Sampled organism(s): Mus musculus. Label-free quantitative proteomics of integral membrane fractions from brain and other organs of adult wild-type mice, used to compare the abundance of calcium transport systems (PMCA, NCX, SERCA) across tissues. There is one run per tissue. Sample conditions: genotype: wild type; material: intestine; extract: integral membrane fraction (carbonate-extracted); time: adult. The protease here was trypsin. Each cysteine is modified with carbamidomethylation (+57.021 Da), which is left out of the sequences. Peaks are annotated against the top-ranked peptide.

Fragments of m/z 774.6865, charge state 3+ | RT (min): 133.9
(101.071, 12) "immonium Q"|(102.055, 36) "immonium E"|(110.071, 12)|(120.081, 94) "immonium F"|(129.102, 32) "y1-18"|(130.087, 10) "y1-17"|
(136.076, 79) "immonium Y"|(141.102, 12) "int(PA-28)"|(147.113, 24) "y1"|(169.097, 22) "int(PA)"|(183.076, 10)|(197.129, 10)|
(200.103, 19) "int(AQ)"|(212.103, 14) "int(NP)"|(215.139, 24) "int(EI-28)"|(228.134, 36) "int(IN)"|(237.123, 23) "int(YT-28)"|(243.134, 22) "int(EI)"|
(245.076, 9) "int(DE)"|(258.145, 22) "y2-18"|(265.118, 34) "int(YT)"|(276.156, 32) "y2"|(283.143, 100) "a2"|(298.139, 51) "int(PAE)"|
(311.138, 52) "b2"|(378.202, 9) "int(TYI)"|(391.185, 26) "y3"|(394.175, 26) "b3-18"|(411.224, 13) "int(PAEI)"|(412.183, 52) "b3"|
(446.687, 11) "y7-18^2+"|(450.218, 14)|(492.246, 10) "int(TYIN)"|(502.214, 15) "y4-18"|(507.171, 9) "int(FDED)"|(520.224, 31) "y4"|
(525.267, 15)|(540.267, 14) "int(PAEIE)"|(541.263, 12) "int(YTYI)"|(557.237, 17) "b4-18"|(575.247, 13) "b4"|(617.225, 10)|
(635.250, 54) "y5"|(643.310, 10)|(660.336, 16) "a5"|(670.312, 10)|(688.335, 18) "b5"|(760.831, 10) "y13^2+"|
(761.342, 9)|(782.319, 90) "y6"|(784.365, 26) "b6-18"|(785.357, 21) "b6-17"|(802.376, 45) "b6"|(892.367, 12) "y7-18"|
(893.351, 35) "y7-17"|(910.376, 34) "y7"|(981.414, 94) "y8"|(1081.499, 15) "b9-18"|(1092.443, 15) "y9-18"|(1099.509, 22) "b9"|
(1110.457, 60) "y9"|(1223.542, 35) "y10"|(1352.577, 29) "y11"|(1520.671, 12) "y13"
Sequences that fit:
#1 FYTYINPAEIEAQFDEDEK | 99%
Modified residues: none; Error: +0.0 ppm; Share of listed intensity explained: 94%; Bonds covered: 16 of 18; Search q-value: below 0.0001; Measured neutral mass: 2321.038 Da; Order not fixed by the main ion series: F1-Y2, P7-A8